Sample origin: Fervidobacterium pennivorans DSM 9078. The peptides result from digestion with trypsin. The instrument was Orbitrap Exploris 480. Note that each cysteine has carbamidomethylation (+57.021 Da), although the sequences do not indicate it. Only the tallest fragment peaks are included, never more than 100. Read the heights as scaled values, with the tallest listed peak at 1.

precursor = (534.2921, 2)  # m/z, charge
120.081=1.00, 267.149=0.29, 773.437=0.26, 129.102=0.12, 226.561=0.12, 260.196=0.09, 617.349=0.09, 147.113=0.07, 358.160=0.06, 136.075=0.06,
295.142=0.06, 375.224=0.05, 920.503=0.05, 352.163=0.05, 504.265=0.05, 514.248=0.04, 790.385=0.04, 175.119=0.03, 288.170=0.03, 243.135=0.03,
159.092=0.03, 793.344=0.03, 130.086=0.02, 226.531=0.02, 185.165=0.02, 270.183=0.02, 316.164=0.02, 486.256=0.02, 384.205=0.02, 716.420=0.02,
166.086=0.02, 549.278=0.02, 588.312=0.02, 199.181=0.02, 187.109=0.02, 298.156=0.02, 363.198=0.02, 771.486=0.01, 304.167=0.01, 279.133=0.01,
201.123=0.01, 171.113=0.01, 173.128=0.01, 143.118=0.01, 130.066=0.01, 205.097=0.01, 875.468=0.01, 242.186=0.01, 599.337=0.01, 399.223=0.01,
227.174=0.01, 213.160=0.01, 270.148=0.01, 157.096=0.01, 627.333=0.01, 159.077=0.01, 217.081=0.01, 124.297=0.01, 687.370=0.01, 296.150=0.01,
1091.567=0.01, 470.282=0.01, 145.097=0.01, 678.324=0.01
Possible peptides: {"FFGVIEDLK": "near certain, 99%"}
Modifications: none
Chemical formula: C52H78N10O14
Precursor error: -0.2 ppm
Explained intensity: 76%
Bond coverage: 8 of 8
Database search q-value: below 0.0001
Specificity: one end was not made by the enzyme
Order not shown by the fragments: none
Peak assignments:
* 147.113 = y1+
* 260.196 = y2+
* 375.224 = y3+
* 504.265 = y4+
* 617.349 = y5+
* 716.420 = y6+
* 773.437 = y7+
* 920.503 = y8+
* 295.142 = b2+
* 352.163 = b3+
* 129.102 = y1-H2O+
* 130.086 = y1-NH3+
* 242.186 = y2-H2O+
* 486.256 = y4-H2O+
* 599.337 = y5-H2O+
* 790.385 = b7-H2O+
* 267.149 = a2+
* 157.096 = internal-GV
* 185.165 = internal-VI-CO
* 205.097 = internal-FG
* 213.160 = internal-VI
* 243.135 = internal-IE
* 270.183 = internal-GVI
* 304.167 = internal-FGV
* 358.160 = internal-IED
* 399.223 = internal-GVIE
* 120.081 = F immonium